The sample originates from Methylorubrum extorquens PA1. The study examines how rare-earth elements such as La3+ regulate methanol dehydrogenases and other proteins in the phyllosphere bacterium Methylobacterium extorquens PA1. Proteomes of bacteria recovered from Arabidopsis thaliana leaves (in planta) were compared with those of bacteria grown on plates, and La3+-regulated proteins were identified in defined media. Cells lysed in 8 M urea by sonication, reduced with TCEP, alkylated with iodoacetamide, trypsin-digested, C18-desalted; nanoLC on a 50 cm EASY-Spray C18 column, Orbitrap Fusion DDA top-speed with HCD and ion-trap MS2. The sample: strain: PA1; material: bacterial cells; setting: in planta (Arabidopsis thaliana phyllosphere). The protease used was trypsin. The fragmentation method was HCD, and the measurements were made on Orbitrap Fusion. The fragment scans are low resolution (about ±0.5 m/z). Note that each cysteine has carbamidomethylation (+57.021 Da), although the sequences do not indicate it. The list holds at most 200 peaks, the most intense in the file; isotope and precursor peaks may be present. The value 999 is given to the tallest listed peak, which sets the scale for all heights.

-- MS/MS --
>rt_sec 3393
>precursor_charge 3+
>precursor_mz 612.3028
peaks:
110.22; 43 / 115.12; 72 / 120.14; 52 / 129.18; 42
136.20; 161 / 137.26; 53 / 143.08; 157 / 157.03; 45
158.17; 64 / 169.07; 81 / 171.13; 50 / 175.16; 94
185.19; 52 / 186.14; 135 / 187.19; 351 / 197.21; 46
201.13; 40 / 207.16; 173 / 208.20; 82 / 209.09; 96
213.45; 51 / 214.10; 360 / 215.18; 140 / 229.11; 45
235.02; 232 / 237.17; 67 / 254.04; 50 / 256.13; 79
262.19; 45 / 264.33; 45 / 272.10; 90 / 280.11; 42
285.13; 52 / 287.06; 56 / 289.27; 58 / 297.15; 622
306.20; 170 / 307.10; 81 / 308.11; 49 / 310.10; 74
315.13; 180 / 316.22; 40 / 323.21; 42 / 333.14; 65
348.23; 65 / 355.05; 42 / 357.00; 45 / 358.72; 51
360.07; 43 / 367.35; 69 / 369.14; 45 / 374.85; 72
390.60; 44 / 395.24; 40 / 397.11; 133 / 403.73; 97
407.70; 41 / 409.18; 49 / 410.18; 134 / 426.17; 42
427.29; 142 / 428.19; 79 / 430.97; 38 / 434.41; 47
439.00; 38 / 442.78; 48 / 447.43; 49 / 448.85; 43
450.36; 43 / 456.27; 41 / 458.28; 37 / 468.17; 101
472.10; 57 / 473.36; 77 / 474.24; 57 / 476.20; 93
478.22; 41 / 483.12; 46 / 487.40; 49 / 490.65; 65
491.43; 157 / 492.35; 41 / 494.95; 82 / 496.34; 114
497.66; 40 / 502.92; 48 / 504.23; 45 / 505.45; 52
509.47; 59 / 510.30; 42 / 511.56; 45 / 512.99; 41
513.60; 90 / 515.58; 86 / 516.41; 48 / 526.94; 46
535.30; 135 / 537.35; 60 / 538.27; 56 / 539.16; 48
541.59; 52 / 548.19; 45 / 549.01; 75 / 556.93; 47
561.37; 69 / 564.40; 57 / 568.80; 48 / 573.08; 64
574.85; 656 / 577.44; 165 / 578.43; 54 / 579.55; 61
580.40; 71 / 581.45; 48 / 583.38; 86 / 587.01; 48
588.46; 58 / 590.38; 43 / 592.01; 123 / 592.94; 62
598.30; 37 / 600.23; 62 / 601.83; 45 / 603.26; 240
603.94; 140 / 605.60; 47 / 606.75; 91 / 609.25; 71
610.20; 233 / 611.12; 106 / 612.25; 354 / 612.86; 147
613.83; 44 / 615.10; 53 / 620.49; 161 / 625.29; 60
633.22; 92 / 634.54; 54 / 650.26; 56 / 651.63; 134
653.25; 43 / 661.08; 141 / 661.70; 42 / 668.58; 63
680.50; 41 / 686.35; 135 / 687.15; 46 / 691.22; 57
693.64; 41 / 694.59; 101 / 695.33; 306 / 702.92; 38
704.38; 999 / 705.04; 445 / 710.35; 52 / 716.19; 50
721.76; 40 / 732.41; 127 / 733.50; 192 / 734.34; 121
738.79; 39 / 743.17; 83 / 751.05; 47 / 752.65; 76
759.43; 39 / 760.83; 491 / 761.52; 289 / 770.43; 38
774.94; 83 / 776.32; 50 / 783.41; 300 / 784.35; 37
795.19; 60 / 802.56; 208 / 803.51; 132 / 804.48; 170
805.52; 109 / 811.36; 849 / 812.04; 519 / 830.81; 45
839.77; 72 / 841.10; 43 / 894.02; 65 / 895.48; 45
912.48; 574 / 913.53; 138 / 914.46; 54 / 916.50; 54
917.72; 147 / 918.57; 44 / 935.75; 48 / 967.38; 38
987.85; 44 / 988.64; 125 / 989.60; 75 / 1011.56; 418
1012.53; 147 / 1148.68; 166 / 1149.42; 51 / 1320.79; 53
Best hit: (carb)-GITISTAHVEYETTNR (85%)
Mods: carbamylation on the N-terminus | Precursor neutral mass: 1833.887 Da | Order not shown by the fragments: G1-I2
Fragment assignments:
m/z 175.16: y1 +R
m/z 289.27: y2 +N
m/z 491.43: y4 +TT
m/z 620.49: y5 +E
m/z 783.41: y6 +Y
m/z 912.48: y7 +E
m/z 1011.56: y8 +V
m/z 1148.68: y9 +H
m/z 574.85: y9^2
m/z 610.20: y10^2 +A
m/z 661.08: y11^2 +T
m/z 704.38: y12^2 +S
m/z 760.83: y13^2 +I
m/z 811.36: y14^2 +T
m/z 214.10: b2 +(carb)-GI
m/z 315.13: b3 +T
m/z 272.10: y2-NH3
m/z 603.26: y5-NH3
m/z 297.15: b3-H2O
m/z 403.73: b8-H2O^2
m/z 186.14: a2
m/z 136.20: imm. Y
m/z 492.35: y4 isotope
m/z 784.35: y6 isotope
m/z 913.53: y7 isotope
m/z 1012.53: y8 isotope